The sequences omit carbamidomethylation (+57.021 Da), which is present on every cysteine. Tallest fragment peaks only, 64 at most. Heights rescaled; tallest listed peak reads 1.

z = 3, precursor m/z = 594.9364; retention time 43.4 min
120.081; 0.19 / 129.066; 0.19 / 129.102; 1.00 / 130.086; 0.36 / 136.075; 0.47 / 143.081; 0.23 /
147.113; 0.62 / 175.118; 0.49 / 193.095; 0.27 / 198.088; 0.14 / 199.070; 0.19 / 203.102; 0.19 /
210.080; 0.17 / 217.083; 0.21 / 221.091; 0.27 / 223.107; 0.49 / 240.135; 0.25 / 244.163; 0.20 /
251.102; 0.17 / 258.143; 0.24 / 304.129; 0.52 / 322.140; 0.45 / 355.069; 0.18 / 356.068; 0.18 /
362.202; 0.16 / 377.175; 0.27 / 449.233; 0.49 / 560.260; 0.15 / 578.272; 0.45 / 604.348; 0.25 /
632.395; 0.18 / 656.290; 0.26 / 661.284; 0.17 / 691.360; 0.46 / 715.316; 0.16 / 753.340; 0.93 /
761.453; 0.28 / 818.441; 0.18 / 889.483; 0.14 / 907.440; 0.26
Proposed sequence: [-17.0265]-QKYEESQSELESSQK - almost certain, 99%
PTMs: cyclisation to pyroglutamate on the N-terminus
Formula: C74H115N19O32
Theoretical neutral mass: 1781.7956 Da
Share of listed intensity explained: 54%
Backbone bonds with an ion: 8 of 14
Measured neutral mass: 1781.787 Da
Fragment ions: y1-H2O 129.102, y1-NH3 130.086, Imm-Y 136.075, y1 147.113, b3-H2O++ 193.095, int. ES-H2O 199.070, int. ES 217.083, b2-NH3 223.107, b2 240.135, y2-NH3 258.143, b5-H2O++ 322.140, y3 362.202, y4 449.233, y5-H2O 560.260, y5 578.272, b5 661.284, y6 691.360, y8 907.440

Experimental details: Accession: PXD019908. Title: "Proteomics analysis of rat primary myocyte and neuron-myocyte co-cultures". Organism(s): Rattus norvegicus. Digestion was done with trypsin. MS used: Q Exactive.